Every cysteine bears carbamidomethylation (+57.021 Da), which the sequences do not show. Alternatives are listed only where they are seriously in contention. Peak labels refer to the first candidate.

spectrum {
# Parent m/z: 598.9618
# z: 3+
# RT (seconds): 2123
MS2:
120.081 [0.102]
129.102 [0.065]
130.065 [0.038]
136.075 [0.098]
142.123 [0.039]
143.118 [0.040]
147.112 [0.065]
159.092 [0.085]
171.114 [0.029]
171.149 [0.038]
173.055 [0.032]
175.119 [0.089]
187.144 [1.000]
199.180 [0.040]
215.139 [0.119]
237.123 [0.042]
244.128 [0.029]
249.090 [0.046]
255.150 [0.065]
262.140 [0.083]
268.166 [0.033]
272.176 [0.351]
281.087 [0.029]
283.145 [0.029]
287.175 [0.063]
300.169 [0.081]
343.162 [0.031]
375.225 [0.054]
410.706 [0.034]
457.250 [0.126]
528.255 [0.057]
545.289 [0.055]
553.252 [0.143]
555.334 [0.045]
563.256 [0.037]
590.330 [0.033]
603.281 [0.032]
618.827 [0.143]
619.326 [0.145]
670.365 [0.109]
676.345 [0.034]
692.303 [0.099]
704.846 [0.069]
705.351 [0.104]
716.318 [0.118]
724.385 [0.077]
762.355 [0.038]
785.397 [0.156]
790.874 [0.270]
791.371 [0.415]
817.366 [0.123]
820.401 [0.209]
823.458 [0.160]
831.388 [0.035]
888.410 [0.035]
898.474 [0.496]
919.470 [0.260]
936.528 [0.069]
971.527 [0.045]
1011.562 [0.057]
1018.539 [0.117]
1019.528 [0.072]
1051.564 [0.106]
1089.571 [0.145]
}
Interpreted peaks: {"187.144": "a2", "791.371": "y14++ iso1", "790.874": "y14++", "919.470": "y7", "820.401": "y6", "1089.571": "y9", "619.326": "y10++ iso1", "618.827": "y10++", "215.139": "b2", "1018.539": "y8", "705.351": "y12++ iso1", "120.081": "imm(F)", "692.303": "y5", "175.119": "y1", "704.846": "y12++", "545.289": "y9++", "762.355": "y13++", "563.256": "y4", "676.345": "y11++", "410.706": "y6++", "343.162": "internal IGDG"}
Shortlist:
  TIGDGN(deam)FAVVKECVER	0.98
Modified residues: deamidation on N6
Molecular formula: C76H123N21O27S
Calculated mass: 1793.8618 Da
Precursor mass error: +1.0 ppm
Cleavages seen: 12 of 15
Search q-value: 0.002
Species: Homo sapiens
Measured neutral mass: 1793.864 Da

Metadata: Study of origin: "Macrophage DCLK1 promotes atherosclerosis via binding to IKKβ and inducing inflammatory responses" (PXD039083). Sample species: Homo sapiens. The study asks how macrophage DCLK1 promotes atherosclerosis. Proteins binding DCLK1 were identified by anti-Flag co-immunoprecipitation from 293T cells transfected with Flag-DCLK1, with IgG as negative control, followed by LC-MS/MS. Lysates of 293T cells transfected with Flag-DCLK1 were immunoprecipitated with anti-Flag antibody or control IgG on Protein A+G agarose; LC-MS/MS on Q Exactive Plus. The sample: strain: HEK293T; material: cell lysate immunoprecipitate; genotype: Flag-DCLK1 overexpression; extract: co-immunoprecipitation. Enzyme: trypsin. Spectra from Q Exactive Plus, fragmentation method HCD.